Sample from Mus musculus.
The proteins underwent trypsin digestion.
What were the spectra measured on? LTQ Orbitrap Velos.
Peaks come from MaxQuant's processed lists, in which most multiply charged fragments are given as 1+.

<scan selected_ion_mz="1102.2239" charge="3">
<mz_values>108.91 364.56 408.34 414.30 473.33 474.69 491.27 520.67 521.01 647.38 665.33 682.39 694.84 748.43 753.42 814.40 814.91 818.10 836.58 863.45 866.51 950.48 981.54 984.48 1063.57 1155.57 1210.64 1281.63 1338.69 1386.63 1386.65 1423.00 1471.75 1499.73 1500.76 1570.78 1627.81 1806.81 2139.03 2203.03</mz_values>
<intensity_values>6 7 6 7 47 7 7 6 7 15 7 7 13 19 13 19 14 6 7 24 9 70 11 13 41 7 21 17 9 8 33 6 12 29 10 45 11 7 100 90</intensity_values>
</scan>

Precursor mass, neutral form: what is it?
3303.650 Da, from (m/z − 1.00728) × 3.

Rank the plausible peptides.
(tmt)-AIHMALDC(pam)C(pam)GIAGPLEQFISDTC(pam)PK(tmt) - confident

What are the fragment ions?
  950.48 y6
  473.33 y2
  1570.78 b12
  1063.57 y7
  1386.65 b10
  1499.73 b11
  863.45 y5
  1210.64 y8
  748.43 y4
  814.40 b13 2+
  647.38 y3
  753.42 b5
  1471.75 a11
  981.54 b7
  1627.81 b13
  1338.69 y9
  866.51 b6
  665.33 b9 2+
  491.27 b7 2+
  1155.57 b8
  682.39 b4
  414.30 b2

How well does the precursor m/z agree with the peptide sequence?
Using the theoretical m/z of 1102.2249, one obtains an error of -0.9 ppm.

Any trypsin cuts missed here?
No.

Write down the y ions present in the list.
y2, y3, y4, y5, y6, y7, y8 and y9.

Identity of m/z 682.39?
m/z 682.39 is labelled b4, which refers to the first 4 residues (AIHM), charge 1+.